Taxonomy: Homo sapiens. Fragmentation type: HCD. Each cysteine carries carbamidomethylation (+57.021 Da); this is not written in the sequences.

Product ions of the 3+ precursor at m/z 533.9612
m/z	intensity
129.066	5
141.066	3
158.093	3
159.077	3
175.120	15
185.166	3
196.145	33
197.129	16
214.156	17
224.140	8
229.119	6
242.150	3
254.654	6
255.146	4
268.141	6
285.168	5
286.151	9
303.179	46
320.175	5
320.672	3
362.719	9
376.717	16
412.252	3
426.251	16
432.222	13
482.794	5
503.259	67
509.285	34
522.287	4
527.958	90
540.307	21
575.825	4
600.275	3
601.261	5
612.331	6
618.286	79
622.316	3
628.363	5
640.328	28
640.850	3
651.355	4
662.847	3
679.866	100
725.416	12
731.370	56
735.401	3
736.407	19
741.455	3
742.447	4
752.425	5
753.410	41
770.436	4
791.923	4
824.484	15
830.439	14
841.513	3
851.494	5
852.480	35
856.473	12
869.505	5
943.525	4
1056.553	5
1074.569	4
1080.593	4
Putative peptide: [Acetyl]-LLEKMLVLDAEQR
Confidence: highly likely, 90%
Close rivals: none found
Mods: acetylation on the N-terminus
Calculated mass: 1598.8702 Da
Cleavages seen: 9 of 12
From protein: Mitogen-activated protein kinase 12 (MAPK12, P53778)
Organism: Homo sapiens
Neutral mass: 1598.862 Da
Labelled peaks: 158.093 y1-NH3; 175.120 y1; 229.119 int(LD); 285.168 y2-H2O; 286.151 y2-NH3; 303.179 y2; 320.672 b5-NH3²⁺; 432.222 y3; 503.259 y4; 527.958 precursor-H2O³⁺; 600.275 y5-H2O; 601.261 y5-NH3; 618.286 y5; 640.850 b11-NH3²⁺; 731.370 y6; 830.439 y7; 943.525 y8; 1056.553 y9-H2O; 1074.569 y9